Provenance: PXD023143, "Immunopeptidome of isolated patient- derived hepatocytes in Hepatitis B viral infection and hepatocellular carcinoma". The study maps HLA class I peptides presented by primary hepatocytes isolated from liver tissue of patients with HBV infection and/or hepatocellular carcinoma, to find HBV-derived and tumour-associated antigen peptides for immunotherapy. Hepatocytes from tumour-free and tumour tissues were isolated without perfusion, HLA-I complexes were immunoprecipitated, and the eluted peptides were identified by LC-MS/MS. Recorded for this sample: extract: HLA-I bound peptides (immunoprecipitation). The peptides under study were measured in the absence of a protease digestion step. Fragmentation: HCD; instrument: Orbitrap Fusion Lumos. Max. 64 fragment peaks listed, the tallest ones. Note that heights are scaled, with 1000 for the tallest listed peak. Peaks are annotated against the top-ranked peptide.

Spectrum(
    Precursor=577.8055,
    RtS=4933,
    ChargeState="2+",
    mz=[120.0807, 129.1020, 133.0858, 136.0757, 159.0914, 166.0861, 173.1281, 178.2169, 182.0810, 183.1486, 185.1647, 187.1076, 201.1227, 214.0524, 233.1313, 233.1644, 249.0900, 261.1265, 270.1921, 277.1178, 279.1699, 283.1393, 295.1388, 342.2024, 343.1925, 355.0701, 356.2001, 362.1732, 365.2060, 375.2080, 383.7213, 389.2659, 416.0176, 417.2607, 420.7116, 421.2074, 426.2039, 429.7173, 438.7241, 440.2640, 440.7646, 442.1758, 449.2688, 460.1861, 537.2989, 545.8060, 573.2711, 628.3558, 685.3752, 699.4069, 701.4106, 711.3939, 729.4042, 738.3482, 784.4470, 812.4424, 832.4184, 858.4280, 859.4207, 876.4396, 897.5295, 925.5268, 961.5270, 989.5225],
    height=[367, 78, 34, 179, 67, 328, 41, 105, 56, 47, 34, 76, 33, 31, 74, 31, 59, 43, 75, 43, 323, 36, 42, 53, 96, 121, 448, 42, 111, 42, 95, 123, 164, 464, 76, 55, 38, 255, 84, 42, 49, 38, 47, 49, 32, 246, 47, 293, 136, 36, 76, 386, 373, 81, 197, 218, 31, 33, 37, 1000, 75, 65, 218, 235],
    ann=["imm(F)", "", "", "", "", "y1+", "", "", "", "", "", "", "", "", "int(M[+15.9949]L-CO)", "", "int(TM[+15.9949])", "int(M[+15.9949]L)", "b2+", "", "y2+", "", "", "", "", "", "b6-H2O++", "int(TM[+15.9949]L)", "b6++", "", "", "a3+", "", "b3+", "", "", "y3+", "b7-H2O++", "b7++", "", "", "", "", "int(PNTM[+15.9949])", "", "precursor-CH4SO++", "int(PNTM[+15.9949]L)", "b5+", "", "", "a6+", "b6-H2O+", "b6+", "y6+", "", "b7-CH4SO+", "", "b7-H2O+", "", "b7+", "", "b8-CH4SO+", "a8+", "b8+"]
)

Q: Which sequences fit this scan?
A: RLFPNTM[+15.9949]LF
Probability correct: 0.99
Alternative assignments: none